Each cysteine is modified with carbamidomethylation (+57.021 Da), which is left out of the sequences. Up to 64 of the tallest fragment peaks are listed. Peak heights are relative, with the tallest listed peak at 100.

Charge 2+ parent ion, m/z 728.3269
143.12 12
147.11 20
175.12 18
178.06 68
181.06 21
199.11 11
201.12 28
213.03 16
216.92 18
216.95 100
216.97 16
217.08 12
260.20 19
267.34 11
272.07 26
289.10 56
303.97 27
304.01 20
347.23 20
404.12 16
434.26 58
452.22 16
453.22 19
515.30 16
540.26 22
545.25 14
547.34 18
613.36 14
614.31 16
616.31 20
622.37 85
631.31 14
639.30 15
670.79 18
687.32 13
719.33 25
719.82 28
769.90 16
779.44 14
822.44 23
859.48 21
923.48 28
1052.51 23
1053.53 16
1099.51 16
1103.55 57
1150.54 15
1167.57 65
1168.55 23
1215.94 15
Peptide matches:
1. CQDETQM[Oxidation]ISSLK (prob. 99%)
Modifications: oxidation on M7
Calculated monoisotopic mass: 1454.6381 Da
Share of listed intensity explained: 40%
Backbone bonds with an ion: 9 of 11
Organism: Bos taurus
Residues whose order the peaks leave open: C1-Q2, Q6-M7
Matched peaks:
  147.11 y1
  260.20 y2
  272.07 b2-NH3
  289.10 b2
  347.23 y3
  404.12 b3
  434.26 y4
  547.34 y5
  639.30 y11-H2O++
  719.33 precursor-H2O++
  719.82 precursor-NH3++
  822.44 y7
  859.48 y8-CH4SO
  923.48 y8
  1103.55 y10-CH4SO
  1150.54 y10-NH3
  1167.57 y10

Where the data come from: The sample material stems from Bos taurus. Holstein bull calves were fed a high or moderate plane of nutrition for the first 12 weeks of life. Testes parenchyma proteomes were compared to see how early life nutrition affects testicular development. Recorded for this sample: material: testes parenchyma. The digesting enzyme was trypsin. Spectra from Q Exactive, fragmentation method HCD.